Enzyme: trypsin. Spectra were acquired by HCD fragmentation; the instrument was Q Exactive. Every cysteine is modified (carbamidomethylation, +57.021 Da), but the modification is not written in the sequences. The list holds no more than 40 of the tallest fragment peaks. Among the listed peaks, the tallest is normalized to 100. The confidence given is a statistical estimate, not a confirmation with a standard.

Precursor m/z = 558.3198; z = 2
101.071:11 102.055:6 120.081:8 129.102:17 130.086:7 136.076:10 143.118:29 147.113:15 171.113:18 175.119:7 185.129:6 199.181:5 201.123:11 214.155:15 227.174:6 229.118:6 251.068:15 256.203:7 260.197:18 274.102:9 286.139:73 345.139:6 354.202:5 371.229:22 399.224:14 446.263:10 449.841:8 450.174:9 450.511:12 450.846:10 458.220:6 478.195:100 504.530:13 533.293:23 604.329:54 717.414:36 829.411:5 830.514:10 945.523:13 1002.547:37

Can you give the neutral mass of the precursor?
1114.625 Da, obtained as 2 × (m/z − 1.00728).

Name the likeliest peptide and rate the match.
  IGDLLASGELK | very high

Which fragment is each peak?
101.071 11 unassigned
102.055 6 imm(E)
120.081 8 unassigned
129.102 17 y1-H2O
130.086 7 y1-NH3
136.076 10 unassigned
143.118 29 a2
147.113 15 y1
171.113 18 b2
175.119 7 unassigned
185.129 6 LA internal
199.181 5 LL-CO internal
201.123 11 DL-CO internal
214.155 15 unassigned
227.174 6 LL internal
229.118 6 DL internal
251.068 15 unassigned
256.203 7 unassigned
260.197 18 y2
274.102 9 SGE internal
286.139 73 b3
345.139 6 ASGE internal
354.202 5 unassigned
371.229 22 y3-H2O
399.224 14 b4
446.263 10 y4
449.841 8 unassigned
450.174 9 unassigned
450.511 12 unassigned
450.846 10 unassigned
458.220 6 unassigned
478.195 100 unassigned
504.530 13 unassigned
533.293 23 y5
604.329 54 y6
717.414 36 y7
829.411 5 unassigned
830.514 10 unassigned
945.523 13 y9
1002.547 37 y10

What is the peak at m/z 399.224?
Peak m/z 399.224 -> b4: the first 4 residues (IGDL), charge 1+.

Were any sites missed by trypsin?
It has none.

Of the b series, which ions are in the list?
b2, b3 and b4.

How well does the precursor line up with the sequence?
The calculated value is m/z 558.3190, and the resulting error is +1.5 ppm.